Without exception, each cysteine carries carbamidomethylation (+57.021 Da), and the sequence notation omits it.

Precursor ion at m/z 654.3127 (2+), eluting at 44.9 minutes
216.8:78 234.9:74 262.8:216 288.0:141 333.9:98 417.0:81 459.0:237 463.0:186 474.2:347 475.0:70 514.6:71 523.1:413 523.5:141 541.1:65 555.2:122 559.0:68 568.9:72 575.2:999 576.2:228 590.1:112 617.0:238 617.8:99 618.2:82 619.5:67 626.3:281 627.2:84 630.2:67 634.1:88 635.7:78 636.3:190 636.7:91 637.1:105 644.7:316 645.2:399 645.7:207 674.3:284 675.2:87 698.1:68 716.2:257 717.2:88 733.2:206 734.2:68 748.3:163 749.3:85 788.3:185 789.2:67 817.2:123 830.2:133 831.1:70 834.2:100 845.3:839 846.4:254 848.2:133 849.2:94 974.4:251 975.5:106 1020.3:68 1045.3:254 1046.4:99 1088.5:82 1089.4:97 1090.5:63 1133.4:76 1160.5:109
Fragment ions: 288.0 (y2 +LR), 417.0 (y3 +E), 474.2 (y4 +G), 575.2 (y5 +T), 674.3 (y6 +V), 788.3 (y7 +N), 845.3 (y8 +G), 974.4 (y9 +E), 1045.3 (y10 +A), 523.1 (y10²⁺), 1160.5 (y11 +D), 262.8 (b2 +FD), 333.9 (b3 +A), 463.0 (b4 +E), 634.1 (b6 +GN), 733.2 (b7 +V), 834.2 (b8 +T), 1020.3 (b10 +GE), 1133.4 (b11 +L), 617.0 (b6-NH3), 716.2 (b7-NH3), 817.2 (b8-NH3), 234.9 (a2), 645.2 (parent-H2O²⁺), 475.0 (y4 M+1), 576.2 (y5 M+1), 675.2 (y6 M+1), 717.2 (b7-NH3 M+1), 734.2 (b7 M+1), 789.2 (y7 M+1), 846.4 (y8 M+1), 975.5 (y9 M+1), 1046.4 (y10 M+1)
Interpretation: FDAEGNVTGELR, 99%
Calculated monoisotopic mass: 1306.6153 Da | Error: -3.4 ppm | Bond coverage: 11 of 11 | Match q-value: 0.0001 | Observed mass: 1306.611 Da | Residues the ladder does not order: none

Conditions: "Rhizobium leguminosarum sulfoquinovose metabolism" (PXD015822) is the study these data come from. Source organism: Rhizobium cf. leguminosarum. Conditions of this sample: material: whole cell lysate; treatment: sulfoquinovose. The protease used was trypsin. Acquisition details: instrument LTQ Orbitrap Elite, fragmentation CID. Fragments were measured at unit resolution, so match them within 0.5 m/z.